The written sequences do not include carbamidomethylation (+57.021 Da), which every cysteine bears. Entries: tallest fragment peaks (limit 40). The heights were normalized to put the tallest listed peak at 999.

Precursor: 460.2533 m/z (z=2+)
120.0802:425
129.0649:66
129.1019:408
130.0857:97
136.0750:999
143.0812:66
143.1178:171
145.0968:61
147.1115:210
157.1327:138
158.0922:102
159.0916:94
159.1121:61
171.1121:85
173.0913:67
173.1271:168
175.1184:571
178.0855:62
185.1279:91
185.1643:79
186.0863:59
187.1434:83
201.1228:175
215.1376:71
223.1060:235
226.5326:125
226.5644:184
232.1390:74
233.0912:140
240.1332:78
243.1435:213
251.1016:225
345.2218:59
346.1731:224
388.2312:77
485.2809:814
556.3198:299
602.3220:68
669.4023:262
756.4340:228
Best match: YSLAPAAAR (99%)
Modifications: none | Molecular formula: C41H66N12O12 | Monoisotopic mass: 918.4923 Da | Precursor error: -0.3 ppm | Bond coverage: 6 of 8 | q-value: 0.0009 | Neutral mass: 918.492 Da | Order taken from the database: none
Fragment assignments:
y1: 175.12
y4: 388.23
y5: 485.28
y5++: 243.14
y6: 556.32
y7: 669.40
y8: 756.43
b2: 251.10
y1-NH3: 158.09
b2-H2O: 233.09
b3-H2O: 346.17
a2: 223.11
int. AA: 143.08
int. LA-CO: 157.13
int. SL-CO: 173.13
int. LA: 185.13
int. SL: 201.12
int. APA: 240.13
imm(Y): 136.08

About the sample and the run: Conditions of this sample: material: tomb wall material. Digested with trypsin. These are HCD spectra acquired on Orbitrap Exploris 480.